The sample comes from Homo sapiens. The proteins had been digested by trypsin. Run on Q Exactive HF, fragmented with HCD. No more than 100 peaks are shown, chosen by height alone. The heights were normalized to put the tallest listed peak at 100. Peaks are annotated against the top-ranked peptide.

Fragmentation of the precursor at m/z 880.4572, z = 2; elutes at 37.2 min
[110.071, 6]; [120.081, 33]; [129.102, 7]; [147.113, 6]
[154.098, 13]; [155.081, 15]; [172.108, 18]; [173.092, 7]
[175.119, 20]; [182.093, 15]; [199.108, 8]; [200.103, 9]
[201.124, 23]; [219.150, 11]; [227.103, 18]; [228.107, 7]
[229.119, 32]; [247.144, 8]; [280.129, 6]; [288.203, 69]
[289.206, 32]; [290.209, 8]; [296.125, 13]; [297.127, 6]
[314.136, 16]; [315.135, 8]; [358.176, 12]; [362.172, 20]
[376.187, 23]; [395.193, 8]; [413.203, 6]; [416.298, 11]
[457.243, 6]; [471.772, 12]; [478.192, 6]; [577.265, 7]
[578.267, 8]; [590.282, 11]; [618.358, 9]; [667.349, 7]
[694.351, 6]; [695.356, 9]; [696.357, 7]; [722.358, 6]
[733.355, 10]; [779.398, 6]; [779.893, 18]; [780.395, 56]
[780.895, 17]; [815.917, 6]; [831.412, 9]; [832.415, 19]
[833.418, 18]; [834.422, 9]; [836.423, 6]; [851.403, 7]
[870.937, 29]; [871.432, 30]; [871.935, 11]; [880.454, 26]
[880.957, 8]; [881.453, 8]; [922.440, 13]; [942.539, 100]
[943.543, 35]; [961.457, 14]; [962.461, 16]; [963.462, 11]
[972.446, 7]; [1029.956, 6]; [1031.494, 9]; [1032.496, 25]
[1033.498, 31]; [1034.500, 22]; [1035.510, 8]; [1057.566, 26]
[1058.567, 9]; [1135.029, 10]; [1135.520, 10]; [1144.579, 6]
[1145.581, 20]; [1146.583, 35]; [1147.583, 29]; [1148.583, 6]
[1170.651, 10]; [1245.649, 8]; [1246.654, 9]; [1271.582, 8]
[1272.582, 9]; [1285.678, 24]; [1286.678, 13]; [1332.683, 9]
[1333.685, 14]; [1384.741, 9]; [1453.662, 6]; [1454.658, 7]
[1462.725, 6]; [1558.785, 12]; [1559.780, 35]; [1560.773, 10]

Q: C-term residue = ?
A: R, that is, arginine.

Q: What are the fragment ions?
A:
Imm-F: 120.081
y1: 175.119
a2: 201.124
b2: 229.119
y2: 288.203
y2 13C: 289.206
y2 13C2: 290.209
b3-H2O: 358.176
internal FVD: 362.172
b3: 376.187
y3: 416.298
b4-H2O: 457.243
y8++: 471.772
b5: 590.282
y5: 618.358
y8: 942.539
y8 13C: 943.543
y9: 1057.566
y9 13C: 1058.567
y10: 1170.651
y11: 1285.678
y11 13C: 1286.678
y12: 1384.741

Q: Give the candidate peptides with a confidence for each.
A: EVFVDIDPQVSDKLR, 90%

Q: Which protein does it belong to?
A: Protein arginine methyltransferase NDUFAF7, mitochondrial (NDUFAF7, Q7L592), residues 235 to 249.

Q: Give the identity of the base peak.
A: m/z 942.539 corresponds to y8, i.e. the last 8 residues (PQVSDKLR), charge 1+.

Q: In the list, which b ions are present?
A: b2, b3 and b5.